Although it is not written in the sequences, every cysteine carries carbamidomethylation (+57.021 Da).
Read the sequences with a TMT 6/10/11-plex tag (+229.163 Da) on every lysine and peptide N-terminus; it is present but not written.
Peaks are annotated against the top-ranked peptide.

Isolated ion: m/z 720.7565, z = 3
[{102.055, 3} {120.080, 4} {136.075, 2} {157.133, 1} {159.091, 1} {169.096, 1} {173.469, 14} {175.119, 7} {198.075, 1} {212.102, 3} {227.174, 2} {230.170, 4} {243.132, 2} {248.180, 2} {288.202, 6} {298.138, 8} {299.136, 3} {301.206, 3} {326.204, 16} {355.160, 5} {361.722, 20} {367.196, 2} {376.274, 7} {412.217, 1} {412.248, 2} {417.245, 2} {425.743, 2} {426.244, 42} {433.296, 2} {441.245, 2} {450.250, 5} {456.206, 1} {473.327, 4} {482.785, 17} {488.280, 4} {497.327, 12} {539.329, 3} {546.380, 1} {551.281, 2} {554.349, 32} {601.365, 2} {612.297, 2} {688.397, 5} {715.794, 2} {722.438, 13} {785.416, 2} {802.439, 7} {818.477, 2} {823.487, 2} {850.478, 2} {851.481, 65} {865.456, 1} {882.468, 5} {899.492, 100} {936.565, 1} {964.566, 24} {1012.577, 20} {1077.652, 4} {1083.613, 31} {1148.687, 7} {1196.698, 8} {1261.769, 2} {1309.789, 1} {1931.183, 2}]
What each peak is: 175.119 -> y1 +R, 288.202 -> y2 +L, 417.245 -> y3 +E, 488.280 -> y4 +A, 601.365 -> y5 +L, 688.397 -> y6 +S, 802.439 -> y7 +N, 899.492 -> y8 +P, 450.250 -> y8^2+, 1012.577 -> y9 +L, 1083.613 -> y10 +A, 1196.698 -> y11 +L, 1309.789 -> y12 +L, 301.206 -> b1 +A, 497.327 -> b3 +PV, 554.349 -> b4 +G, 722.438 -> b6 +PA, 851.481 -> b7 +E, 964.566 -> b8 +L, 1077.652 -> b9 +L, 1148.687 -> b10 +A, 1261.769 -> b11 +L, 785.416 -> y7-NH3, 882.468 -> y8-NH3, 441.245 -> y8-H2O^2+, 823.487 -> a7, 936.565 -> a8, 169.096 -> int. PA, 212.102 -> int. PN, 227.174 -> int. LL, 243.132 -> int. EL, 298.138 -> int. PAE, 299.136 -> int. PNS, 355.160 -> int. GPAE, 412.217 -> int. LPNS, 551.281 -> int. PVGPAE, 612.297 -> int. PNSLAE, 102.055 -> immonium E, 230.170 -> whole tag
Sequence: APVGPAELLALPNSLAELR - 0.99
Modifications: only the fixed ones; Theoretical neutral mass: 2159.2517 Da; Mass error: -1.9 ppm; Bond coverage: 16 of 18; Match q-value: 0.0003; Source protein: tRNA-intron lyase (CTHT_0069270, G0SHA1); Taxon: Chaetomium thermophilum; Measured neutral mass: 2159.248 Da

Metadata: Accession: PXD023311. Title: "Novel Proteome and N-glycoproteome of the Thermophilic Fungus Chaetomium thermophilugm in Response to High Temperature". Taxonomy: Thermochaetoides thermophila. The sample: strain: CGMCC 3.17990; material: mycelium; medium: CCM medium; time: 3 days growth; temperature: 30, 50 and 55 °C mixed in one TMT set; fraction: 17. The protein sample was treated with trypsin for digestion. Fragmentation by HCD; spectra measured on Q Exactive Plus.